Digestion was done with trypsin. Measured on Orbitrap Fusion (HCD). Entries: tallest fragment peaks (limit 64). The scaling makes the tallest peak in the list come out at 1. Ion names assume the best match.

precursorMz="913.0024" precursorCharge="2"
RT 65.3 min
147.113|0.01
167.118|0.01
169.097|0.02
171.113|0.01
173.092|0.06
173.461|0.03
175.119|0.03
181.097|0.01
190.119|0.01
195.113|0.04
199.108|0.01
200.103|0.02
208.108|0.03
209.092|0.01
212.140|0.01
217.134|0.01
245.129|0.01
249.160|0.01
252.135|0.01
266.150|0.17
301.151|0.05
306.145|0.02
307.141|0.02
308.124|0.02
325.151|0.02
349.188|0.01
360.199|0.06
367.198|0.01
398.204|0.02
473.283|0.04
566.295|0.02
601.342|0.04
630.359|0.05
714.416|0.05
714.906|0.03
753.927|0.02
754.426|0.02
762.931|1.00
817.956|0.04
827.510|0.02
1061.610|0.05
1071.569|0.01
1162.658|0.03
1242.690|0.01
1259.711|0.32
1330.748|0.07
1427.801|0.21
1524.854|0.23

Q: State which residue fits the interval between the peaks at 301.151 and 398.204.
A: Gap of 97.053 observed, consistent with residue mass 97.053 for proline (P).

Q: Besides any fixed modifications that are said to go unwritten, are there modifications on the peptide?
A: No modification to report.

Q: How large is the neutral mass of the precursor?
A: Computed: 1823.990 Da. Method: (m/z − 1.00728) × 2.

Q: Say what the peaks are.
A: int. PP-CO = 167.118 | int. PA = 169.097 | int. IG = 171.113 | b2 = 173.092 | y1 = 175.119 | int. PT-H2O = 181.097 | int. PP = 195.113 | int. PT = 199.108 | int. AQ = 200.103 | int. PPA = 266.150 | b3 = 301.151 | y3 = 360.199 | int. PAPT = 367.198 | b4 = 398.204 | y4 = 473.283 | b6 = 566.295 | y5 = 601.342 | y11^2 = 630.359 | y14-H2O^2 = 753.927 | y14-H2O^2 iso1 = 754.426 | y14^2 = 762.931 | y15-H2O^2 = 817.956 | y7 = 827.510 | y9 = 1061.610 | y10 = 1162.658 | y11-NH3 = 1242.690 | y11 = 1259.711 | y12 = 1330.748 | y13 = 1427.801 | y14 = 1524.854

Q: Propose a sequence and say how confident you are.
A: TAQPPAPTFSLLQIGQR [0.99]